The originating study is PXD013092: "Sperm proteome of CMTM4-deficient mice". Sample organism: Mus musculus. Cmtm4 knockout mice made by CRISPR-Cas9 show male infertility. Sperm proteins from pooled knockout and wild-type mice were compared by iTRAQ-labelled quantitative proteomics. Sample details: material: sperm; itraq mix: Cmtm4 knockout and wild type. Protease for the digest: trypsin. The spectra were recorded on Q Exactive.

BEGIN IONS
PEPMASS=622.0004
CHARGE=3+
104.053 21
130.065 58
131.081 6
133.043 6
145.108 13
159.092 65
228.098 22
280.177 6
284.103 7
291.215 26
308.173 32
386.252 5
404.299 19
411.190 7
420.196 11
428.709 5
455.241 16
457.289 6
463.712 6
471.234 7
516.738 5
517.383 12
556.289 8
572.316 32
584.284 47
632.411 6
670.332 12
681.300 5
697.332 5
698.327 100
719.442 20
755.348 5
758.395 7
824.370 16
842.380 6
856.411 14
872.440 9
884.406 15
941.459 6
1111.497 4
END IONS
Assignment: [+144.1021]-LQADWNC[+57.0215]LSDLLK[+144.1021], 99%
Chemical formula: C77[13C]6H134N20[15N]2O24S; Calculated monoisotopic mass: 1862.9804 Da; Precursor error: -0.6 ppm; Explained intensity: 33%; Bonds covered: 10 of 12; From protein: Beta-1,3-galactosyl-O-glycosyl-glycoprotein beta-1,6-N-acetylglucosaminyltransferase 4 (Gcnt4, E9Q649); Residues: 204-216; Order not fixed by the main ion series: L1-Q2, C7-L8
Labelled peaks:
133.04 → imm C(cam)
145.11 → intact tag
159.09 → imm W
291.22 → y1
386.25 → b2
404.30 → y2
457.29 → b3
517.38 → y3
572.32 → b4
632.41 → y4
719.44 → y5
758.40 → b5
872.44 → b6